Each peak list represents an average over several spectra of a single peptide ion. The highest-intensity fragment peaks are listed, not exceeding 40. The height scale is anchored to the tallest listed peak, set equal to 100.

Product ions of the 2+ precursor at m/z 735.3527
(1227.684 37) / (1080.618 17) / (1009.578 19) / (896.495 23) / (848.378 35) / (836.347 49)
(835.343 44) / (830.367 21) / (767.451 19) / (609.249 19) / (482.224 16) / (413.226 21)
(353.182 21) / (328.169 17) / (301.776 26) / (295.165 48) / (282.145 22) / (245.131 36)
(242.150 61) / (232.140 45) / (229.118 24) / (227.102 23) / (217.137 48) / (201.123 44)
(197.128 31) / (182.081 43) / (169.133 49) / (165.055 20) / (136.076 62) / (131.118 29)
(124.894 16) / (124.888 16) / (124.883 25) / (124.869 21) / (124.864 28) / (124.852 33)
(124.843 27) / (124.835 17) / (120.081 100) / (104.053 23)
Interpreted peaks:
  104.053 immonium M
  120.081 immonium F
  136.076 immonium Y
  182.081 y(1)
  201.123 a(2)
  229.118 b(2)
  242.150 internal VAA
  282.145 b(3)-H2O
  295.165 y(2)
  328.169 internal PVM
  353.182 b(4)-H2O
  482.224 b(5)-H2O
  830.367 b(8)-H2O
  848.378 b(8)
Interpretation: EVAAEFSNPVMLY [fairly high, 90%]
Chemical formula: C67H100N14O21S
Monoisotopic mass: 1468.6908 Da
Share of listed intensity explained: 42%
Source protein: Sulfate adenylyltransferase subunit 2 (cysD, P21156)
Protein positions: 22-34
Protein's organism: Escherichia coli

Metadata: Species sampled: Escherichia coli. Tandem mass spectra were obtained by HCD.